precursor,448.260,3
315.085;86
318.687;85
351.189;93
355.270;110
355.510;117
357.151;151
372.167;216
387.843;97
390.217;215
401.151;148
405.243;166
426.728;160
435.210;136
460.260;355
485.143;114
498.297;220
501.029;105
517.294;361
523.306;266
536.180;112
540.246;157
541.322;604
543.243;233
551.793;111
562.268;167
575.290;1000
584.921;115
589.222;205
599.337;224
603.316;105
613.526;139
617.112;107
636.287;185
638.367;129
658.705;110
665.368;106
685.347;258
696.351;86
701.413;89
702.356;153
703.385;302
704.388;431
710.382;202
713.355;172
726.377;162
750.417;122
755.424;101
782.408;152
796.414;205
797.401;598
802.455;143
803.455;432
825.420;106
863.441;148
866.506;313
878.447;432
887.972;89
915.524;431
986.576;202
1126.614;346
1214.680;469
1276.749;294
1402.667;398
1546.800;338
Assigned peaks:
* 460.260 = y3 +VRW
* 575.290 = y4 +D
* 703.385 = y5 +K
* 802.455 = y6 +V
* 915.524 = y7 +L
* 986.576 = y8 +A
* 1214.680 = y10 +EV
* 541.322 = b5
* 599.337 = y10-NH3^2+
* 523.306 = b5-H2O
* 866.506 = b8-NH3
Sequence: KEVALVKDVRW
Estimated confidence: firm, 99%
Modifications: none | Formula: C62H103N17O16 | Calculated mass: 1341.7769 Da | Backbone bonds with an ion: 7 of 10 | Source protein: Microtubule-associated protein 4 (MAP4, P27816) | Location: 312-322 | Protein's organism: Homo sapiens | Precursor neutral mass: 1341.758 Da

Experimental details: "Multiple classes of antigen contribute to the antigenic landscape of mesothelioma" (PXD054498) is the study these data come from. Taxonomy: Homo sapiens. Conditions of this sample: material: pleural effusion cells; clinical group: epithelioid malignant pleural mesothelioma; extract: HLA class I peptides (W6/32 immunoprecipitation). Keep in mind that nobody digested this sample with a protease before measuring it. MS used: Bruker Daltonics timsTOF series.